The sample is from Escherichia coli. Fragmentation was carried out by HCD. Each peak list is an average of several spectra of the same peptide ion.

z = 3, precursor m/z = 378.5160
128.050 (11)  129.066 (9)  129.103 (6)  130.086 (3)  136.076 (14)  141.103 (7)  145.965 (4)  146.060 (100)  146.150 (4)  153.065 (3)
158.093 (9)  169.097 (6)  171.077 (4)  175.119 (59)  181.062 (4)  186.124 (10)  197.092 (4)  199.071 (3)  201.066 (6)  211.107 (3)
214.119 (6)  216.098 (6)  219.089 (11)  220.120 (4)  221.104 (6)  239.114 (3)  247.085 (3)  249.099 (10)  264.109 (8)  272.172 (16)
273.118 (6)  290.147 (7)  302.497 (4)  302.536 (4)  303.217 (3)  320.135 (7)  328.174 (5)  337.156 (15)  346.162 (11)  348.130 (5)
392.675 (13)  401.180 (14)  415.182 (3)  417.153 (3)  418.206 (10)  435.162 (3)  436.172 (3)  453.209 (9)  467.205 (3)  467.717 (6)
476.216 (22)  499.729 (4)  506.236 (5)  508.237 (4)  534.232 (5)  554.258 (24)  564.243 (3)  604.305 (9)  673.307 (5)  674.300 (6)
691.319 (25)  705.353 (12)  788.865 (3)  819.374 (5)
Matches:
1. TNVQHTYDR: 99%
Theoretical neutral mass: 1132.5261 Da
Intensity explained: 33%
From protein: Periplasmic trehalase (treA, P13482)
Position in protein: 482-490
Protein's organism: Escherichia coli
Order not fixed by the main ion series: T1-N2
Annotated peaks:
m/z 175.119: y1 +R
m/z 290.147: y2 +D
m/z 453.209: y3 +Y
m/z 554.258: y4 +T
m/z 691.319: y5 +H
m/z 346.162: y5²⁺
m/z 819.374: y6 +Q
m/z 216.098: b2 +TN
m/z 158.093: y1-NH3
m/z 273.118: y2-NH3
m/z 673.307: y5-H2O
m/z 337.156: y5-H2O²⁺
m/z 508.237: y8-NH3²⁺
m/z 199.071: b2-NH3
m/z 136.076: imm. Y